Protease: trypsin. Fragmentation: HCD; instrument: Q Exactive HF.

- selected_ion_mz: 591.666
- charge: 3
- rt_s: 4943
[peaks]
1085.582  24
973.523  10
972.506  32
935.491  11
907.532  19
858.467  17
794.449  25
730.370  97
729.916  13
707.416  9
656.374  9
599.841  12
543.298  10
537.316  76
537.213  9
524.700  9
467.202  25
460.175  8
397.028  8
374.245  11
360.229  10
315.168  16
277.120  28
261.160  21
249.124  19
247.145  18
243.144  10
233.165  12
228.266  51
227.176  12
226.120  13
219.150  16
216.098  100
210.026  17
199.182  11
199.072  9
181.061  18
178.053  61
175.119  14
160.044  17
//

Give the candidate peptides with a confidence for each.
1. SQVFLLLNKPNAC[Carbamidomethyl]IR (confidence 99%)

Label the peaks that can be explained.
mz,ion
175.119,y1
730.370,y6
858.467,y7
972.506,y8
1085.582,y9
543.298,y9++
599.841,y10++
656.374,y11++
729.916,y12++
216.098,b2
315.168,b3
199.072,b2-NH3
360.229,int. VFL
374.245,int. FLL

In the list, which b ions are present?
b2 and b3.

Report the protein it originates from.
STI1 domain-containing protein (LOC112452499, A0A6J1PG25, Temnothorax curvispinosus), residues 157 to 171.

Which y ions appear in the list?
y1, y6, y7, y8, y9, y10, y11 and y12.

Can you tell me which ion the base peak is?
The ion at m/z 216.098 is b2, corresponding to the first 2 residues (SQ), charge 1+.